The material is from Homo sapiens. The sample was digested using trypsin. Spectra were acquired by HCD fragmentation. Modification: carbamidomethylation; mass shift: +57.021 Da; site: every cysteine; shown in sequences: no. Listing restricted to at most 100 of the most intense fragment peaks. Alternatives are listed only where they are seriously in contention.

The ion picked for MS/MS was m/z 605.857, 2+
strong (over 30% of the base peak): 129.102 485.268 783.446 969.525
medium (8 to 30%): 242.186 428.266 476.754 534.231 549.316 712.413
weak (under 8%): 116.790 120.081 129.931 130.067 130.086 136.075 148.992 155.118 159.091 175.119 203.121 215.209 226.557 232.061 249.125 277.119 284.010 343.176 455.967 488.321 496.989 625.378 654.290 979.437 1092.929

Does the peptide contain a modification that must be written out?
Negative.

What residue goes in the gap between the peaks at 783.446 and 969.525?
It works out to 186.079, which fits tryptophan (W) (residue mass 186.079).

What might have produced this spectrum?
IKWASHVLTR (prob. 99%)

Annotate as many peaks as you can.
159.091 (immonium W) | 175.119 (y1) | 242.186 (b2) | 428.266 (b3) | 476.754 (y8-NH3²⁺) | 485.268 (y8²⁺) | 488.321 (y4) | 549.316 (y9²⁺) | 625.378 (y5) | 712.413 (y6) | 783.446 (y7) | 969.525 (y8)

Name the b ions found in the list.
b2 and b3.

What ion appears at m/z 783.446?
m/z 783.446 is labelled y7, which refers to the last 7 residues (ASHVLTR), charge 1+.